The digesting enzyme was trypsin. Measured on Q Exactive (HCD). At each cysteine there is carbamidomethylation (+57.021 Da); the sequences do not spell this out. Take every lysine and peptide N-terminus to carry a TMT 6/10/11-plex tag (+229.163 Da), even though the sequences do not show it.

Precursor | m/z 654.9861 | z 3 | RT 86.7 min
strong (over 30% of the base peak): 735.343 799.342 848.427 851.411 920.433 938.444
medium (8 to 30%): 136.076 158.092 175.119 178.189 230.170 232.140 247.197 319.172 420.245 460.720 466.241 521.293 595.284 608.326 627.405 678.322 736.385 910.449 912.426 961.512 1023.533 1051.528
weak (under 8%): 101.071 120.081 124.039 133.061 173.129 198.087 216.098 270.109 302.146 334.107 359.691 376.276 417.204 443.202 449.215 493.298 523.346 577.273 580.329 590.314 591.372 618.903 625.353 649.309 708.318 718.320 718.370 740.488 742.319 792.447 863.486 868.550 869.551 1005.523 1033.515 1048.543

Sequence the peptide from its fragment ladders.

The precursor ion (m/z 654.9861, charge 3+) has a neutral mass of 1961.936 Da.

Start at 19.018 (water plus a proton) and follow the y series from the C-terminus:
y1 175.119: +156.101 = R
y2 232.140: +57.021 = G
y3 319.172: +87.032 = S
y4 466.241: +147.069 = F
y5 595.284: +129.043 = E
y6 742.319: +147.035 = M(+15.99)
y7 799.342: +57.023 = G
y8 912.426: +113.084 = L/I
Last y -> MH+ (whole peptide): 1050.52 = a gap of unknown composition

b ladder from the N-terminus, baseline proton = 1.007:
b1 420.245: +419.238 = W(+3.99) with the terminal +229.16
b2 521.293: +101.048 = T
b3 608.326: +87.033 = S
b4 736.385: +128.059 = Q
b5 851.411: +115.026 = D
b6 938.444: +87.033 = S
b7 1051.528: +113.084 = L/I

With a calculated mass of 1961.936 Da, W(+3.99)TSQDSLLGM(+15.99)EFSGR is the matched peptide. The steps do not tell L from I, so the letters chosen there are not shown by the ladders.

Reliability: 0.90
Matched peaks: y(7)-CH4SO 735.343 | b(6) 938.444 | y(8)-CH4SO 848.427 | b(5) 851.411 | y(7) 799.342 | b(6)-H2O 920.433 | y(4) 466.241 | b(2) 521.293 | y(5) 595.284 | b(7) 1051.528 | b(1) 420.245 | b(3) 608.326 | whole tag 230.170 | y(12)(2+) 678.322 | y(8) 912.426 | b(4) 736.385 | a(7) 1023.533 | y(3) 319.172 | y(9)-CH4SO 961.512 | y(2) 232.140 | y(1)-NH3 158.092 | y(1) 175.119 | a(6) 910.449 | y(3)-NH3 302.146 | y(6) 742.319 | b(3)-H2O 590.314 | internal-SQ-H2O 198.087 | internal-SQ 216.098 | p-NH3(3+) 649.309 | b(7)-H2O 1033.515 | y(5)-H2O 577.273 | Imm-Q 101.071 | Imm-F 120.081 | b(4)-H2O 718.370 | a(3) 580.329 | a(2) 493.298 | y(4)-NH3 449.215 | y(10)-CH4SO 1048.543 | internal-GM(+15.99)E 334.107